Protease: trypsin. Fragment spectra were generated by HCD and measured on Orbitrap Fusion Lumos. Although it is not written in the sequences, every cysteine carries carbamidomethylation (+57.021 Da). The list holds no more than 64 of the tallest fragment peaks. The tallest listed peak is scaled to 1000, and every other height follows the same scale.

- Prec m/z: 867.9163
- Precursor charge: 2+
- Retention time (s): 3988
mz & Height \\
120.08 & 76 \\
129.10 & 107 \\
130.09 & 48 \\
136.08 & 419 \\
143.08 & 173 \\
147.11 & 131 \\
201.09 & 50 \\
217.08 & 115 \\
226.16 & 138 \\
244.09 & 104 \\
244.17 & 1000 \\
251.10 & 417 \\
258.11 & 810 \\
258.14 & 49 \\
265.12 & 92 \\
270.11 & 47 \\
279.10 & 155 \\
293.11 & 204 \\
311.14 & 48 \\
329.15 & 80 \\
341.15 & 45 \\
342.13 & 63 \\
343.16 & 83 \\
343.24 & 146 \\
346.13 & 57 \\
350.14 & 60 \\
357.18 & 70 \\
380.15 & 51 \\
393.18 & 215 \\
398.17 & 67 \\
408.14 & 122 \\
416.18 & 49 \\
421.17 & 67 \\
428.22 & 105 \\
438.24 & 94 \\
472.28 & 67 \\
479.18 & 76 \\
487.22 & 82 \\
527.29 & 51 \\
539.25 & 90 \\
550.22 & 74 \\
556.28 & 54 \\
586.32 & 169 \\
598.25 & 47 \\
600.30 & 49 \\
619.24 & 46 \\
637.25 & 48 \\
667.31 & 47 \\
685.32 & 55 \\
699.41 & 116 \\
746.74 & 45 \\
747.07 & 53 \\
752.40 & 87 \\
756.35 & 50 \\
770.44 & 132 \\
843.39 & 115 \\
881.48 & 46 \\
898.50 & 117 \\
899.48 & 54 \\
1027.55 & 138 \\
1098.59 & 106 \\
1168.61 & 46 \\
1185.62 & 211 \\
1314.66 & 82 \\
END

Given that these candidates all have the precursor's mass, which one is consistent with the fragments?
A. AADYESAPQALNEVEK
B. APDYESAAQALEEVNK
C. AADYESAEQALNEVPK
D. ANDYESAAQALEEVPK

Selected: C, AADYESAEQALNEVPK. Tally of matched b and y ions: 10 for A, 1 for B, 17 for C and 4 for D.

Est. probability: 99%
Marked peaks:
  129.10 y1-H2O
  130.09 y1-NH3
  136.08 imm Y
  143.08 b2
  147.11 y1
  201.09 int AE
  217.08 int ES
  226.16 y2-H2O
  244.09 int NE
  244.17 y2
  251.10 int DY-CO
  258.11 b3
  265.12 int YE-CO
  279.10 int DY
  293.11 int YE
  311.14 int AEQ-H2O
  329.15 int AEQ
  343.16 int NEV
  343.24 y3
  350.14 int ADY
  357.18 int LNE
  380.15 int YES
  393.18 a4
  408.14 int DYE
  416.18 int SAEQ
  421.17 b4
  428.22 int ALNE
  472.28 y4
  479.18 int ADYE
  550.22 b5
  586.32 y5
  619.24 b6-H2O
  637.25 b6
  699.41 y6
  770.44 y7
  881.48 y8-NH3
  898.50 y8
  1027.55 y9
  1098.59 y10
  1185.62 y11
  1314.66 y12